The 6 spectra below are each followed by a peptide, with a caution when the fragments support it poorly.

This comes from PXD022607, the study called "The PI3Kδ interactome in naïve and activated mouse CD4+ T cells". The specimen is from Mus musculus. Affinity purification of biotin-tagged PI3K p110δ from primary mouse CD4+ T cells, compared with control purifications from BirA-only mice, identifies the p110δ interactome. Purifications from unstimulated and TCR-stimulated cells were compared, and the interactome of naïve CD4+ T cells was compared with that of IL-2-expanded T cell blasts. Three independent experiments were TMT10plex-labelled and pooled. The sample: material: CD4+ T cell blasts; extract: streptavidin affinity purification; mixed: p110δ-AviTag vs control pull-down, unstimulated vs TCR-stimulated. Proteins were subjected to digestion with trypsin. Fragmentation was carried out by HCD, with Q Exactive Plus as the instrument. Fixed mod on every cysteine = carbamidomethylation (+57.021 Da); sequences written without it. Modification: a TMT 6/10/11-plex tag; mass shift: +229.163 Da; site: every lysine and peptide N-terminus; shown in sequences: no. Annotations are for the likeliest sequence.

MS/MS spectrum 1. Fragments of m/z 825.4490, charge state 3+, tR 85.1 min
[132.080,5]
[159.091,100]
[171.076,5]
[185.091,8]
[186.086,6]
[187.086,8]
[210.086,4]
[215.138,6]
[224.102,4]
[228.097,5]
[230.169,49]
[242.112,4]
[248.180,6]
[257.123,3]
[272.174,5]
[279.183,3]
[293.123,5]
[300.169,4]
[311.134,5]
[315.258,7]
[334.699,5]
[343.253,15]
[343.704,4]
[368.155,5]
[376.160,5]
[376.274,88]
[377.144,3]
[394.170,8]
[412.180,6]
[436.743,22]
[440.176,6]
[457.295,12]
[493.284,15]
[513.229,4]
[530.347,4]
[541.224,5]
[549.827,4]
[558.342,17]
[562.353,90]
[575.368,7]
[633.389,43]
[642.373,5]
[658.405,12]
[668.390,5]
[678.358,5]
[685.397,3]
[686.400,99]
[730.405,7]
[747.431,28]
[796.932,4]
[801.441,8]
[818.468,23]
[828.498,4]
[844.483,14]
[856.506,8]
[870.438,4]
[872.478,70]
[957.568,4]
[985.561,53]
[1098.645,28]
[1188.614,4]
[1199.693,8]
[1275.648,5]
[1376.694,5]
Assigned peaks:
376.274  y1+ +K
562.353  y2+ +W
633.389  y3+ +A
747.431  y4+ +N
818.468  y5+ +A
1188.614  y9+
1275.648  y10+ +S
1376.694  y11+ +T
343.253  b1+ +I
457.295  b2+ +N
558.342  b3+ +T
686.400  b4+ +Q
872.478  b5+ +W
985.561  b6+ +L
1098.645  b7+ +L
1199.693  b8+ +T
730.405  y4-NH3+
801.441  y5-NH3+
668.390  b4-H2O+
315.258  a1+
530.347  a3+
658.405  a4+
844.483  a5+
957.568  a6+
185.091  internal-T[-18.0106]T
186.086  internal-AN
210.086  internal-SGT[-18.0106]-H2O
215.138  internal-LT
224.102  internal-GT[-18.0106]T-H2O
228.097  internal-SGT[-18.0106]
242.112  internal-GT[-18.0106]T
257.123  internal-ANA
272.174  internal-WL-CO
300.169  internal-WL
159.091  Imm-W
230.169  cleaved tag
Matches:
1) INTQWLLTSGT[-18.0106]TEANAWK (confidence 0.30)
2) INTQWLLTSGTT[-18.0106]EANAWK (confidence 0.30)
3) INTQWLLTS[-18.0106]GTTEANAWK (confidence 0.15)
4) INTQWLLTSGTTE[-18.0106]ANAWK (confidence 0.10)
Same sequence; the site is what is uncertain.
Observed mass: 2473.325 Da

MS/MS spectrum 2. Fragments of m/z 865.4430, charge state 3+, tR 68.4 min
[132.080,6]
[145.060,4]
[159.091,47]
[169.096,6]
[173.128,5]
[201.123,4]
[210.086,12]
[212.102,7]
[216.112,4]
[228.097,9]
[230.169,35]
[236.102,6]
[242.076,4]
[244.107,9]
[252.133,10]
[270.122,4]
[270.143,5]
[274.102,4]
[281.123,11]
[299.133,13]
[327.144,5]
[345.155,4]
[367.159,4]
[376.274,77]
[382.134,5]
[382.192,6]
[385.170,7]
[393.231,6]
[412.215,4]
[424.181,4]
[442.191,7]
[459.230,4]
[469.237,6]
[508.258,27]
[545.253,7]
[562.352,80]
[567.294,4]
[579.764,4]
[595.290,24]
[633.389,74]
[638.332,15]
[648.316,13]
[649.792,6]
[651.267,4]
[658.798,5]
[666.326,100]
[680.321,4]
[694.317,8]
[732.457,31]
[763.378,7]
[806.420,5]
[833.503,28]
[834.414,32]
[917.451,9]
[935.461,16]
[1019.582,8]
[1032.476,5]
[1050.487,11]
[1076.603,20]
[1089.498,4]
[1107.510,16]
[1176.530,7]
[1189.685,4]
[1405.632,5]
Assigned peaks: -
Matches: not identified
Observed mass: 2593.307 Da

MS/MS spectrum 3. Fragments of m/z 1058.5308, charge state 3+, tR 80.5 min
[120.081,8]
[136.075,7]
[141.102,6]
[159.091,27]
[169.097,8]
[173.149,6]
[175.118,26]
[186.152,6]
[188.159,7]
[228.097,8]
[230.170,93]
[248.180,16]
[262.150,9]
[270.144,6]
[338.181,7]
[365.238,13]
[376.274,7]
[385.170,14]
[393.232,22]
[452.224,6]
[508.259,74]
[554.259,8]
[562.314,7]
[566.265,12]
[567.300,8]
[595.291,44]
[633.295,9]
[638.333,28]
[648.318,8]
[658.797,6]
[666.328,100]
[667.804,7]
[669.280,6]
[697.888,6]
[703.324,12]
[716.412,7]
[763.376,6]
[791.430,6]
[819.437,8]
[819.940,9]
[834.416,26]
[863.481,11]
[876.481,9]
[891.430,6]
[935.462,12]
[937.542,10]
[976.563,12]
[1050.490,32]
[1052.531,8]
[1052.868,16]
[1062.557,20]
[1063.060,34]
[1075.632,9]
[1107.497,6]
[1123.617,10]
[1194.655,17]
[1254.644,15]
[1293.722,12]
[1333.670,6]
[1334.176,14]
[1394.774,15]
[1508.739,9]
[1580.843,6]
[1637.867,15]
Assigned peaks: -
Matches: unknown
Observed mass: 3172.571 Da

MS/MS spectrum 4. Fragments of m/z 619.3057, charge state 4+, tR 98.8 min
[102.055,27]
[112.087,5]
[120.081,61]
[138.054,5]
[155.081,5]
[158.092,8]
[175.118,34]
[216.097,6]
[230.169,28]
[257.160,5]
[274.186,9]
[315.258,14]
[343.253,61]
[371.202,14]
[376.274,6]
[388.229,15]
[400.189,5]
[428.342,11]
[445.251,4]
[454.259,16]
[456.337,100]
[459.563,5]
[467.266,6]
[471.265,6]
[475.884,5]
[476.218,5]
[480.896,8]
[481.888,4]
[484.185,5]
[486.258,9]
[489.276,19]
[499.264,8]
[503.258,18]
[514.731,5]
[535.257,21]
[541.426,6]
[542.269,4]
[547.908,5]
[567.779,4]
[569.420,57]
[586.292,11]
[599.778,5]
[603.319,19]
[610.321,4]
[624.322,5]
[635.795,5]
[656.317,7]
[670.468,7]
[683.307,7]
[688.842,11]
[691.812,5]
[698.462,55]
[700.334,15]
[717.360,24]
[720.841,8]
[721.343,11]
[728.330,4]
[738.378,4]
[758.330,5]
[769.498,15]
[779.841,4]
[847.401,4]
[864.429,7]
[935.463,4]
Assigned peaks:
175.118  y1+ +R
274.186  y2+ +V
388.229  y3+ +N
489.276  y4+ +T
603.319  y5+ +N
717.360  y6+ +N
864.429  y7+ +F
935.463  y8+ +A
779.841  y13++
343.253  b1+ +L
456.337  b2+ +L
569.420  b3+ +L
698.462  b4+ +E
769.498  b5+ +A
158.092  y1-NH3+
257.160  y2-NH3+
371.202  y3-NH3+
471.265  y4-H2O+
586.292  y5-NH3+
700.334  y6-NH3+
847.401  y7-NH3+
315.258  a1+
428.342  a2+
541.426  a3+
670.468  a4+
216.097  internal-NT
102.055  Imm-E
112.087  Imm-R-NH3
120.081  Imm-F
230.169  cleaved tag
Matches:
1) LLLEAM[+15.9949]DELEVAFNNTNVR plus a calcium ion in place of two protons (+37.947 Da), site not determined (confidence 0.90)
Observed mass: 2473.194 Da

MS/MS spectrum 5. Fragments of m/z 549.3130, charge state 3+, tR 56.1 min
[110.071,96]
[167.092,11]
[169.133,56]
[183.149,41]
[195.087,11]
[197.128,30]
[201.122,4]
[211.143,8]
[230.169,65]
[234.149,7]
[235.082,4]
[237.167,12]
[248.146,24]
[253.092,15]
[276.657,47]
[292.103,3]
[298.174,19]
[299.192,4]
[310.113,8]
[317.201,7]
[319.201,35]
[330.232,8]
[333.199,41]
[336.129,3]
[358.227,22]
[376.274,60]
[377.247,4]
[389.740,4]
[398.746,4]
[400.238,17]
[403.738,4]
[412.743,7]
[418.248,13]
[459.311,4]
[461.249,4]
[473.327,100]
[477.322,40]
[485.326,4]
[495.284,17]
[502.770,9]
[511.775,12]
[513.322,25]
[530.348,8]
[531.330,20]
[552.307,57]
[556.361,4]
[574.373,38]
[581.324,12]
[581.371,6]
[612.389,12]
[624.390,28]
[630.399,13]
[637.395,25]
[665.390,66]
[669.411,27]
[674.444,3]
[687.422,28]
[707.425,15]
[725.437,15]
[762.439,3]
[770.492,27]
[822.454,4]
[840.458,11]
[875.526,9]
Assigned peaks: -
Matches: no reliable match
Observed mass: 1644.917 Da

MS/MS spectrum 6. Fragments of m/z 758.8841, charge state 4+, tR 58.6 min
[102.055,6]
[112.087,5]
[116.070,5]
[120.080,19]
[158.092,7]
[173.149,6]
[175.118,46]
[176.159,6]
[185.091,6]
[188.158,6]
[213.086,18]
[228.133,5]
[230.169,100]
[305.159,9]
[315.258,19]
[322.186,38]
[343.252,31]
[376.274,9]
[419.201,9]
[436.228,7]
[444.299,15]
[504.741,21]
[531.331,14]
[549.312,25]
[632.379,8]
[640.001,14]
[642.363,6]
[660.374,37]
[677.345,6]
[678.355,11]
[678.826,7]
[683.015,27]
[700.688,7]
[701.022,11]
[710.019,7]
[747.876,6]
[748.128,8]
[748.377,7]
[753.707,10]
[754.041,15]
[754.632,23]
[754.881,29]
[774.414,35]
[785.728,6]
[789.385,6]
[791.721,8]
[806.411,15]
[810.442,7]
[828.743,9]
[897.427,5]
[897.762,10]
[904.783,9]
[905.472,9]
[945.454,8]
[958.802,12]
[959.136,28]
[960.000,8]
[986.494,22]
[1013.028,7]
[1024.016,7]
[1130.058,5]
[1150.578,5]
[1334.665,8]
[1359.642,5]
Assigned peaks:
175.118  y1+ +R
322.186  y2+ +F
436.228  y3+ +N
549.312  y4+ +L
678.355  y5+ +E
806.411  y6+ +Q
905.472  y7+ +V
1150.578  y10+ +SGT
1334.665  y12+ +PS
1024.016  y16++
683.015  y16+++
1130.058  y18++ +PD
753.707  y18+++
791.721  y19+++ +N
897.427  y22+++ +TSE
343.252  b1+ +I
444.299  b2+ +T
531.331  b3+ +S
660.374  b4+ +E
774.414  b5+ +N
986.494  b7+ +PD
158.092  y1-NH3+
305.159  y2-NH3+
419.201  y3-NH3+
789.385  y6-NH3+
642.363  b4-H2O+
315.258  a1+
632.379  a4+
754.632  precursor-NH3++++
185.091  internal-PS
213.086  internal-PD
228.133  internal-VQ
102.055  Imm-E
112.087  Imm-R-NH3
120.080  Imm-F
230.169  cleaved tag
754.041  y18+++ iso1
754.881  precursor-NH3++++ iso1
897.762  y22+++ iso1
Matches:
1) ITSENPDEGFKPSSGTVQELNFR plus a sodium ion in place of a proton (+21.982 Da), site not determined (confidence 0.90)
Observed mass: 3031.507 Da